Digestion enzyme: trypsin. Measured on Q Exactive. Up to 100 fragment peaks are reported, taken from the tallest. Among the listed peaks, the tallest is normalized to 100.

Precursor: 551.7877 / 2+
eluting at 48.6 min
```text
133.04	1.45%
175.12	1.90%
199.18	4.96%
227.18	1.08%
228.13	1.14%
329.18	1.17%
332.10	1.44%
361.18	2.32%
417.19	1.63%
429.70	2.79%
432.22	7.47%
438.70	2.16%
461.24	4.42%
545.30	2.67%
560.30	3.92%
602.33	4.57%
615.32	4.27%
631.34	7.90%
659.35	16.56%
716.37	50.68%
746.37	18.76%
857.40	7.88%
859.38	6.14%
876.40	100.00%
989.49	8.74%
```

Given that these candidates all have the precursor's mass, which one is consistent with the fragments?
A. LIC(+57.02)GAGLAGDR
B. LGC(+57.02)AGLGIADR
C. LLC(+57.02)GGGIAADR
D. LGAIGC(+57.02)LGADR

Candidate C.

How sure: 0.99
Peak annotations: 876.40 y9, 716.37 y8, 659.35 y7, 432.22 y4, 859.38 y9-NH3, 199.18 a2, 602.33 y6, 429.70 y9-H2O^2, 545.30 y5, 361.18 y3, 438.70 y9^2, 175.12 y1, 133.04 imm C(cam), 332.10 internal C(+57.02)GGG, 228.13 internal GGI, 227.18 b2